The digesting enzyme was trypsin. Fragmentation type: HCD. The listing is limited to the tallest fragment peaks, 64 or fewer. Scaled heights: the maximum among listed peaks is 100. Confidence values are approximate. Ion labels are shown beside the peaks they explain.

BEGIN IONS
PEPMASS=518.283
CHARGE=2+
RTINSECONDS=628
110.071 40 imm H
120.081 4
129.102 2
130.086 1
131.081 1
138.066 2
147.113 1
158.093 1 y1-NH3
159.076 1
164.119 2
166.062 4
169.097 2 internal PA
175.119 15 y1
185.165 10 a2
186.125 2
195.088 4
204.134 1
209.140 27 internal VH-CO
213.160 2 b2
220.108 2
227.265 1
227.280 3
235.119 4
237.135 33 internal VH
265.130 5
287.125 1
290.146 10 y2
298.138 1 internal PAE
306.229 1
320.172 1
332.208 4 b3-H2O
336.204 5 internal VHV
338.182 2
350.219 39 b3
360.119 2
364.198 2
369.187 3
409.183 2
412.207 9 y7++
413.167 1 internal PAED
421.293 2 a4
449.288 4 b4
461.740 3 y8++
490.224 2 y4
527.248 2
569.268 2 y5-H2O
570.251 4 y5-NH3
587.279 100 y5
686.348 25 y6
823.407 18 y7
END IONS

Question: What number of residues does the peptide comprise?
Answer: Residue count: 9.

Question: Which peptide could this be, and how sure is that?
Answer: {"IVHVPAEDR": "near certain, 99%"}

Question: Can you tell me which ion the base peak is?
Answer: The peak at m/z 587.279 is the ion y5, which here means the last 5 residues (PAEDR), charge 1+.

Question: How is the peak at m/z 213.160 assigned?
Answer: m/z 213.160 represents b2, namely the first 2 residues (IV), charge 1+.